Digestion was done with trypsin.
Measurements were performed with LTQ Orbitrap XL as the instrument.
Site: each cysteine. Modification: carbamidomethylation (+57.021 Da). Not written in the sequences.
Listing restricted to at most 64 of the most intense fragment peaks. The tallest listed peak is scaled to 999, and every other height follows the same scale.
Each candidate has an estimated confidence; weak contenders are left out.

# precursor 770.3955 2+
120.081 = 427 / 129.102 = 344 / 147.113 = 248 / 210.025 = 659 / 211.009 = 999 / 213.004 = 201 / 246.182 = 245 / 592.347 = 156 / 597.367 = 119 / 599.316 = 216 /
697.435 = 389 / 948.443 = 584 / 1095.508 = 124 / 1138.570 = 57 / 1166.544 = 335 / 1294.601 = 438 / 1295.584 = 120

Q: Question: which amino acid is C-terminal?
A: The residue is lysine (K).

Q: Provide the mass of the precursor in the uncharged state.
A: 1538.776 Da, calculated as (m/z − 1.00728) × 2.

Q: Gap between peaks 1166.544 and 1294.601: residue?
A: The distance between the peaks is 128.057, which fits the residue mass of glutamine (Q), 128.059.

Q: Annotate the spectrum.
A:
147.113: y1 +K
246.182: y2 +V
592.347: y5 +FAQ
599.316: b5
948.443: b8 +SFD
1095.508: b9 +F
1166.544: b10 +A
1294.601: b11 +Q
129.102: y1-H2O
120.081: immonium F

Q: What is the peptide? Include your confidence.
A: VREVDSFDFAQVK (confidence 99%)

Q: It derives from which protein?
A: Aspartate-semialdehyde dehydrogenase (B8W72_12300, A0A1Y3LB07), residues 56 to 68; it is shared, with other genes numbering 12.

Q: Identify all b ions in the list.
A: b5, b8, b9, b10 and b11.

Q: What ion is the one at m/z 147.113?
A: m/z 147.113 is labelled y1, which refers to the last residue (K), charge 1+.

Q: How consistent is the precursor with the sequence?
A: Compared with the calculated m/z (770.3937), the error amounts to +2.3 ppm.